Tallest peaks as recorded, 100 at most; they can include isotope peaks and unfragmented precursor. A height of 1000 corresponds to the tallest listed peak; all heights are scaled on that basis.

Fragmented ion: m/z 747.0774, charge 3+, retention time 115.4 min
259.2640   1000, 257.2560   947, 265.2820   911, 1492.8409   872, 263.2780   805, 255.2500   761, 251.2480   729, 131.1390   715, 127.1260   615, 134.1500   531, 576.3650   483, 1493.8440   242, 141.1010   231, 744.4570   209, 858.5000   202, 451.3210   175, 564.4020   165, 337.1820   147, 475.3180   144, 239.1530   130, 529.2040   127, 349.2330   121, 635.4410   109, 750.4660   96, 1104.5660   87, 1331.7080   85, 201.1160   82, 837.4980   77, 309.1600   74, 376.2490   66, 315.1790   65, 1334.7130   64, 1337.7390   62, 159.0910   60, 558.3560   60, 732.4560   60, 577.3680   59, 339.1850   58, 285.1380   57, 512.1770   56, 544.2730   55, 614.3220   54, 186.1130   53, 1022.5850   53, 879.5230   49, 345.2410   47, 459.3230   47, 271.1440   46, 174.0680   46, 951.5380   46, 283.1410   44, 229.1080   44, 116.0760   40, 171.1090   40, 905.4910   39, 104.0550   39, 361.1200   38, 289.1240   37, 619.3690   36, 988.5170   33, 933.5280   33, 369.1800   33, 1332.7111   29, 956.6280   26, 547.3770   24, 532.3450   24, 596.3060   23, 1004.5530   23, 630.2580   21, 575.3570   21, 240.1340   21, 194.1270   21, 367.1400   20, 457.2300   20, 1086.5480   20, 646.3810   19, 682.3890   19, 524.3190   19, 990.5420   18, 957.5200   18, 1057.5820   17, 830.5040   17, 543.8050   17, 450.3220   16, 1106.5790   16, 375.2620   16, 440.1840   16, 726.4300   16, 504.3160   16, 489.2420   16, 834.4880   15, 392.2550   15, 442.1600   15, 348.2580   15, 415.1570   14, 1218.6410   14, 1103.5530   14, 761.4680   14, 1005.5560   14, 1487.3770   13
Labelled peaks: y1 = 451.3210, y2 = 564.4020, y3 = 635.4410, y4 = 750.4660, y5 = 837.4980, y6 = 951.5380, y7 = 1022.5850, b1 = 376.2490, b2 = 475.3180, b3 = 576.3650, b5 = 744.4570, b6 = 858.5000, b8 = 1104.5660, y2-NH3 = 547.3770, y4-H2O = 732.4560, y6-H2O = 933.5280, b3-H2O = 558.3560, b8-H2O = 1086.5480, a1 = 348.2580, a6 = 830.5040, Imm-M = 104.0550, tag reporter = 127.1260, tag reporter = 131.1390, tag reporter = 134.1500, b3 M+1 = 577.3680
Putative peptide: (tmtpro)-AVTPANMDLANSDALK(tmtpro) [very high]
Theoretical neutral mass: 2238.2175 Da
Matched intensity: 31%
Cleavages seen: 13 of 15
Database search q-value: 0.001
Cleavage: one end was not made by the enzyme

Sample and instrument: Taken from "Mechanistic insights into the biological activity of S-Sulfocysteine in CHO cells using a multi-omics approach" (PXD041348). Sample origin: Cricetulus griseus. Experimental condition: run type: fraction series; strain: CHO-K1 GS; material: cells; extract: tryptic peptides, high pH reversed-phase fraction; fraction: fraction 3. The digest was prepared with trypsin. Measurements were performed with timsTOF Pro as the instrument.